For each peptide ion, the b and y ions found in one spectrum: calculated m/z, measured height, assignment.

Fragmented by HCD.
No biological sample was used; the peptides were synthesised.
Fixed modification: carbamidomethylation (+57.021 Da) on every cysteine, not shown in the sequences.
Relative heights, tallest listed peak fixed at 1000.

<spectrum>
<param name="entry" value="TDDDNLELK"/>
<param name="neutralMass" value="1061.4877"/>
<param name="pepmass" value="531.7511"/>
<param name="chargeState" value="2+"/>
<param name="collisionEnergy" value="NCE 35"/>
<mass>147.113 217.082 260.197 332.109 389.239 447.136 481.227 502.324 616.366 731.393 846.420 961.447</mass>
<I>489 697 557 101 285 34 53 195 245 319 1000 522</I>
<label>"y1" "b2" "y2" "b3" "y3" "b4" "y8++" "y4" "y5" "y6" "y7" "y8"</label>
</spectrum>

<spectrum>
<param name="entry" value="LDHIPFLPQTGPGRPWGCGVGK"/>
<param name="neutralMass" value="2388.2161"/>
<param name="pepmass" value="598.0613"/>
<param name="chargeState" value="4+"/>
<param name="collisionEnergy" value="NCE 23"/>
<mass>147.113 229.118 362.195 366.177 390.866 418.737 467.263 479.261 518.593 520.255 531.293 556.288 576.314 581.816 585.795 605.310 614.306 637.661 664.830 675.356 687.364 696.348 723.382 728.859 729.370 759.385 777.386 836.466</mass>
<I>40 21 38 48 21 48 28 129 1000 20 29 56 65 44 147 35 161 32 243 44 152 35 181 116 114 50 273 248</I>
<label>"y1" "b2" "b6++" "b3" "y11+++" "b7++" "b8++" "b4" "y15+++" "y5" "b9++" "y16+++" "b5" "b10++" "y11++" "y17+++" "y12++" "y18+++" "y13++" "y19+++" "b13++" "b19+++" "b6" "y14++" "b20+++" "y21+++" "y15++" "b7"</label>
</spectrum>

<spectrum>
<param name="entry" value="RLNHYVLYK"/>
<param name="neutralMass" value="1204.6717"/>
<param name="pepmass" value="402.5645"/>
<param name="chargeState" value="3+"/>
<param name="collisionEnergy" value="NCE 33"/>
<mass>147.113 261.151 270.192 310.176 342.682 384.235 392.217 423.260 448.759 521.294 684.358 783.426 896.510</mass>
<I>281 313 38 389 539 477 241 141 20 1000 162 99 43</I>
<label>"y1" "b4++" "b2" "y2" "b5++" "b3" "b6++" "y3" "b7++" "b4" "b5" "b6" "b7"</label>
</spectrum>

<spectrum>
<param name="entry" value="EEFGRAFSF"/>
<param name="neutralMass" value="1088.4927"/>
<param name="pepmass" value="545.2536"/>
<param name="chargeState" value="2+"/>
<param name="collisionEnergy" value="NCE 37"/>
<mass>166.086 253.118 259.092 400.187 406.161 416.211 462.714 619.283 627.325 684.346 690.321 831.415 837.389 924.421 960.457</mass>
<I>1000 428 141 18 9 23 8 72 54 673 78 894 56 44 70</I>
<label>"y1" "y2" "b2" "y3" "b3" "y7++" "b8++" "b5" "y5" "y6" "b6" "y7" "b7" "b8" "y8"</label>
</spectrum>

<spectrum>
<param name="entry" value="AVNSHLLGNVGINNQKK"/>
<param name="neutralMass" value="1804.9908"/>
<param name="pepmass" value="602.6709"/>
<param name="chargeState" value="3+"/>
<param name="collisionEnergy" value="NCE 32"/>
<mass>147.113 171.113 275.208 316.180 401.233 450.767 453.743 509.247 517.309 531.788 622.331 631.352 717.912 735.415 744.436 761.428 792.436 801.458 818.450 900.526 906.479 1005.548 1062.569 1071.591</mass>
<I>199 251 52 41 158 72 44 174 54 61 235 446 137 165 204 73 141 1000 421 47 574 135 134 68</I>
<label>"y1" "b2" "y2" "y5++" "y7++" "y8++" "b9++" "b5" "y4" "b11++" "b6" "y5" "y13++" "b7" "y6" "y14++" "b8" "y7" "y15++" "y8" "b9" "b10" "b11" "y10"</label>
</spectrum>

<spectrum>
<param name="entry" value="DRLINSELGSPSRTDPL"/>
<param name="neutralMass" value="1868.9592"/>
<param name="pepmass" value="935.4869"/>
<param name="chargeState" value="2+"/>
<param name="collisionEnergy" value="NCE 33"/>
<mass>229.155 272.135 344.182 385.219 445.229 498.303 612.346 699.378 713.376 743.381 763.900 785.415 821.413 828.421 872.447 877.973 929.469 941.505 998.527 1042.553 1085.559 1171.595 1258.627 1372.670 1485.754</mass>
<I>79 27 4 9 5 10 9 11 26 4 131 99 1000 33 11 97 24 11 10 21 26 6 12 9 4</I>
<label>"y2" "b2" "y3" "b3" "y4" "b4" "b5" "b6" "b13++" "y14++" "b14++" "y7" "b15++" "b7" "y8" "y16++" "y9" "b8" "b9" "y10" "b10" "y11" "y12" "y13" "y14"</label>
</spectrum>